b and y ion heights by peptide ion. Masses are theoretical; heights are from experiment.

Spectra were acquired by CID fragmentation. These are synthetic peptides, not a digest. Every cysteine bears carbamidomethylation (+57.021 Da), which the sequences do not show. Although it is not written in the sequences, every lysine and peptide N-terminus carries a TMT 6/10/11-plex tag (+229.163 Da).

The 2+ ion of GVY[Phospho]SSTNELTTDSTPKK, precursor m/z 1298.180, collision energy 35
376.276	4	y1
386.260	2	b2
629.290	3	b3
716.322	2	b4
733.534	4	y2
789.461	2	y10 2+
803.354	3	b5
830.586	52	y3
897.006	2	y12 2+
904.401	2	b6
931.634	12	y4
984.039	6	y14 2+
1018.666	100	y5
1110.546	8	b16 2+
1133.693	14	y6
1147.487	19	b8
1155.088	2	y16 2+
1234.741	69	y7
1260.571	14	b9
1335.788	14	y8
1361.619	2	b10
1448.872	13	y9
1462.666	3	b11
1577.915	61	y10
1664.725	2	b13
1691.958	4	y11
1765.773	2	b14
1793.006	3	y12
1880.038	2	y13
1967.070	2	y14

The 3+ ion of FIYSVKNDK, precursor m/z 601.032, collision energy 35
188.642	1	y1 2+
376.276	47	y1
377.239	25	b1
481.805	9	y4 2+
490.323	15	b2
491.303	7	y2
531.340	5	y5 2+
574.856	17	y6 2+
605.346	4	y3
653.386	7	b3
656.387	31	y7 2+
712.929	100	y8 2+
740.418	6	b4
839.486	4	b5
962.604	3	y4
1196.744	2	b6

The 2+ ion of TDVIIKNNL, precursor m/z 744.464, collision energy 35
331.218	6	b1
446.245	75	b2
545.313	25	b3
564.873	16	b6 2+
621.895	16	b7 2+
658.397	28	b4
678.916	100	b8 2+
717.446	25	y4
771.481	19	b5
830.530	28	y5
943.614	25	y6
1042.682	47	y7
1157.709	9	y8

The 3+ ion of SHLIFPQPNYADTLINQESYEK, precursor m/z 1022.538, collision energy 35
376.276	12	y1
414.252	1	b5 2+
454.261	6	b2
505.318	15	y2
506.761	3	y6 2+
526.808	3	b7 2+
563.783	1	y7 2+
567.345	16	b3
620.325	2	y8 2+
632.356	8	b9 2+
668.382	18	y3
676.867	1	y9 2+
680.429	47	b4
713.888	14	b10 2+
727.390	1	y10 2+
749.406	11	b11 2+
755.414	45	y4
784.904	1	y11 2+
806.920	23	b12 2+
820.422	1	y12 2+
827.498	75	b5
857.444	49	b13 2+
884.456	42	y5
901.954	2	y13 2+
913.986	34	b14 2+
924.550	2	b6
958.976	8	y14 2+
970.528	34	b15 2+
1007.502	6	y15 2+
1012.515	2	y6
1027.549	5	b16 2+
1052.609	58	b7
1091.578	26	b17 2+
1120.058	45	y17 2+
1126.558	100	y7
1149.662	1	b8
1156.100	60	b18 2+
1193.592	34	y18 2+
1199.616	21	b19 2+
1239.642	57	y8
1250.134	2	y19 2+
1263.705	7	b9
1281.147	18	b20 2+
1306.676	1	y20 2+
1345.669	40	b21 2+
1352.726	13	y9
1375.205	2	y21 2+
1426.768	4	b10
1453.774	10	y10
1497.805	5	b11
1568.801	9	y11
1612.832	5	b12
1639.838	6	y12
1713.880	1	b13
1802.901	1	y13
1826.964	2	b14
1940.048	2	b15

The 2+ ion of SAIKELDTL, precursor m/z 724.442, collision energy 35
317.202	1	b1
388.239	2	b2
429.794	3	b4 2+
494.316	13	b5 2+
501.323	2	b3
550.858	8	b6 2+
608.371	100	b7 2+
658.895	8	b8 2+
947.561	3	y6
1060.645	3	y7
1131.682	2	y8

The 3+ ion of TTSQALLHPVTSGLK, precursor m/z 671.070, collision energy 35
331.218	1	b1
367.734	2	y5 2+
376.276	15	y1
417.268	2	y6 2+
432.266	1	b2
465.795	19	y7 2+
489.360	6	y2
519.298	3	b3
534.324	9	y8 2+
541.314	34	b8 2+
546.381	13	y3
589.840	6	b9 2+
590.866	6	y9 2+
633.413	18	y4
639.374	27	b10 2+
647.356	7	b4
682.927	3	y11 2+
689.898	4	b11 2+
718.393	16	b5
733.414	3	b12 2+
734.461	34	y5
746.956	1	y12 2+
761.925	6	b13 2+
790.472	2	y13 2+
818.467	7	b14 2+
831.477	26	b6
833.529	11	y6
840.996	2	y14 2+
930.582	100	y7
944.561	76	b7
1067.641	4	y8
1081.620	13	b8